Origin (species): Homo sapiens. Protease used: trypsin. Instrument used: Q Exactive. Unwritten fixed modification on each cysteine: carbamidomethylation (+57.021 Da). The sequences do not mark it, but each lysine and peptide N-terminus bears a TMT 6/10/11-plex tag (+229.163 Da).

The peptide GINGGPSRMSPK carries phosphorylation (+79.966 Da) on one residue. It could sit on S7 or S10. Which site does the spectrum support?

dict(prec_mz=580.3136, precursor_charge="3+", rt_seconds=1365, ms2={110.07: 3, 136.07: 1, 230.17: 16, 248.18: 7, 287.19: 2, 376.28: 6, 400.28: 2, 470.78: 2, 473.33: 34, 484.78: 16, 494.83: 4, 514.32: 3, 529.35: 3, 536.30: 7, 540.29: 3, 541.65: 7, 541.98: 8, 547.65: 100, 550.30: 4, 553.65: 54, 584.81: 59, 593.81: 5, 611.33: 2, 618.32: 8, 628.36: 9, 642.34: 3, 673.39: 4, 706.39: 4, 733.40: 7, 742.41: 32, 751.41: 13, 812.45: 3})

S10 fits b8++ at 484.78, b9++ at 550.30 and b7+ at 812.45; the alternative, S7, fails to. The modification is located at S10, i.e. GINGGPSRMS(ph)PK.

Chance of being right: 0.90
Matched peaks: 547.65 = parent-H3PO4+++, 584.81 = b10-H3PO4++, 473.33 = y2+, 230.17 = tag ion, 484.78 = b8++, 628.36 = b5+, 376.28 = y1+, 673.39 = y4-H3PO4+, 550.30 = b9++, 812.45 = b7+, 514.32 = b3+, 400.28 = b2+, 287.19 = b1+, 611.33 = b5-NH3+